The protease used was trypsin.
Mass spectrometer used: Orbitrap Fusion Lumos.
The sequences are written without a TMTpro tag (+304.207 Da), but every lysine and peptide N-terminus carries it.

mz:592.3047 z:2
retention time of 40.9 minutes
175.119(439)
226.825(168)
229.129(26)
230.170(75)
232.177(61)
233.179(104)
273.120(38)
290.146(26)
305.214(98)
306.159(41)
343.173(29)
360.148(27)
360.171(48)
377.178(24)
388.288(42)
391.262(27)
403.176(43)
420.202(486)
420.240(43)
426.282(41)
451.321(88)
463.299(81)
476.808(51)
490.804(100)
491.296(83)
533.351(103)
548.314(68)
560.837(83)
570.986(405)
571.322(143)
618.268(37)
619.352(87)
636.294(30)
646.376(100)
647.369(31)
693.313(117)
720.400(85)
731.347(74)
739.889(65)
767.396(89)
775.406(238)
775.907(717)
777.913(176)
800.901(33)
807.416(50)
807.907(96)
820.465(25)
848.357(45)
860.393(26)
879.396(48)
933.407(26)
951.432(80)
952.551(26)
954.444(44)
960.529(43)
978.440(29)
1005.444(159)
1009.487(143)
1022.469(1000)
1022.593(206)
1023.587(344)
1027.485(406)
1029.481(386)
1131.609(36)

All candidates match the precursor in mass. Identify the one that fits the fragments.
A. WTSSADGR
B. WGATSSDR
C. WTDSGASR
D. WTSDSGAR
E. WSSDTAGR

B fits best. Ion types: b and y; matched: 4 for A, 10 for B, 4 for C, 4 for D and 4 for E.

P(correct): 99%
Identified fragments:
y1	175.119
y2-NH3	273.120
y2	290.146
tag ion	305.214
y3-NH3	360.148
y3	377.178
a1	463.299
b1	491.296
b2	548.314
b3	619.352
y6	636.294
y7	693.313
b4	720.400
b7	1009.487